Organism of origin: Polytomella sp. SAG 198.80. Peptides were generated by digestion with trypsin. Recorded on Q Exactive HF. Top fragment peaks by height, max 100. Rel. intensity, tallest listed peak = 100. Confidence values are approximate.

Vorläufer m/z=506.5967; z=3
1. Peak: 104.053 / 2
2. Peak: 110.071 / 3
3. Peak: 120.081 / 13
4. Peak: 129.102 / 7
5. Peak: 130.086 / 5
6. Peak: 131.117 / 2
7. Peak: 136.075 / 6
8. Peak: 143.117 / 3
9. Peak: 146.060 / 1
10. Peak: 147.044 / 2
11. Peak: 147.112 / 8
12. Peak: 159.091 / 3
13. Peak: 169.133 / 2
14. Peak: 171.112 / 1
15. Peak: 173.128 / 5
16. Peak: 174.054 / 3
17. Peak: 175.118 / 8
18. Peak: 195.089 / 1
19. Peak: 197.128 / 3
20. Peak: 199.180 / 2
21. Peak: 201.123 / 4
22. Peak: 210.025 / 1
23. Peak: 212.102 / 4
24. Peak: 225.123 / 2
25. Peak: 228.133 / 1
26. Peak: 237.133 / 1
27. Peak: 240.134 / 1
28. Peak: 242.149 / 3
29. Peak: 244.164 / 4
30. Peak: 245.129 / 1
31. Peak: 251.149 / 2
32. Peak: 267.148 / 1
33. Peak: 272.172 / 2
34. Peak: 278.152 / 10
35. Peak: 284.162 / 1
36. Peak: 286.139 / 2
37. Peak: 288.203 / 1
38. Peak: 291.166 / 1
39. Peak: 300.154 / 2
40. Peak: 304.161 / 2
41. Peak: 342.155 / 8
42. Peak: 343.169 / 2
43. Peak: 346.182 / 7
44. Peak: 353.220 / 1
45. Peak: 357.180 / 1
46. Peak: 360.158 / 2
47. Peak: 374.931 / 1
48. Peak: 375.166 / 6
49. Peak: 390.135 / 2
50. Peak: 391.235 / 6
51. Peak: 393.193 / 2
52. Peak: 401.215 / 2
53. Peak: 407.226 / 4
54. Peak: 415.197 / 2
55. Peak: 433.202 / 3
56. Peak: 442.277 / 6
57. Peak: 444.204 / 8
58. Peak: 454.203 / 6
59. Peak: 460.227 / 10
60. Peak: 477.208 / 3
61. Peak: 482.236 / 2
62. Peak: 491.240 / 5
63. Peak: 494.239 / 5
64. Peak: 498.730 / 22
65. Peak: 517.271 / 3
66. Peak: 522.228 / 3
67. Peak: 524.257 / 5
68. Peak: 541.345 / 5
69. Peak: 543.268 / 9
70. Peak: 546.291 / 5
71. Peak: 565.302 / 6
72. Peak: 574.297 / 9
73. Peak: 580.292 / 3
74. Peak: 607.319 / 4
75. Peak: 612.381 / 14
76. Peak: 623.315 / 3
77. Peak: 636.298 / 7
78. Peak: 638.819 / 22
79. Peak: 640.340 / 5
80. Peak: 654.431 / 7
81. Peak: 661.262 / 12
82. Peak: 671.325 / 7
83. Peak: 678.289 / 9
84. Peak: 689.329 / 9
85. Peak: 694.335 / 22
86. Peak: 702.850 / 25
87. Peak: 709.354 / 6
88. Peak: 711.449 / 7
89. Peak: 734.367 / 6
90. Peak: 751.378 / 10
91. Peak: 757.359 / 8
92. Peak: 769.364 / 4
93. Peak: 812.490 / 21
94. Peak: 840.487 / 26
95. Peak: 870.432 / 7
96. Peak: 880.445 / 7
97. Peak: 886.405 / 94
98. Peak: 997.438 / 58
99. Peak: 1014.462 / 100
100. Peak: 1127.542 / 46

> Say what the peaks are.
104.053 -> imm M, 129.102 -> y1-H2O, 130.086 -> y1-NH3, 147.112 -> y1, 225.123 -> b2-NH3, 242.149 -> b2, 278.152 -> y2, 343.169 -> internal-EGR, 360.158 -> internal-IMD, 391.235 -> y3, 574.297 -> y10²⁺, 638.819 -> y11²⁺, 694.335 -> y12-NH3²⁺, 702.850 -> y12²⁺, 751.378 -> b7-NH3, 1127.542 -> b10

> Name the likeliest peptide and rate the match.
IQEGRPSIMDLMK, fairly confident

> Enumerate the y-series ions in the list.
y1, y2, y3, y10, y11 and y12.

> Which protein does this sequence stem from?
Carbamoyl phosphate synthase arginine-specific large chain, chloroplastic (PPAR00522_LOCUS9383, A0A7S0YCQ4, Polytomella parva), residues 964 to 976.